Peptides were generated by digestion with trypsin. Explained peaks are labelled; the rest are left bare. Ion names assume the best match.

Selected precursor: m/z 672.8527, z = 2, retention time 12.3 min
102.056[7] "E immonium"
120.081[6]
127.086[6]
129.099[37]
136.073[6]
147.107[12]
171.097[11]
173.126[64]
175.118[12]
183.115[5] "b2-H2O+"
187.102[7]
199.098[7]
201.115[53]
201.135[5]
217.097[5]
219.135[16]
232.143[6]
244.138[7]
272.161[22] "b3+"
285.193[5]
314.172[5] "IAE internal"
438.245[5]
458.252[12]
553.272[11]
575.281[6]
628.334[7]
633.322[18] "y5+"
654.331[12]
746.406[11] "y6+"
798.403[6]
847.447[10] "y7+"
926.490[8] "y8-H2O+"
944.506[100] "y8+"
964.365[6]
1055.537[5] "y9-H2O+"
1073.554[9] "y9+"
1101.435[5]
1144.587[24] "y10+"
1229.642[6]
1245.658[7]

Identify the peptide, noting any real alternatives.
SIAEPTLTQEQK
Est. probability: 0.99

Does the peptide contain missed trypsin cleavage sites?
Zero.

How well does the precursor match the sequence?
With a calculated m/z of 672.8539, the error comes to -1.8 ppm.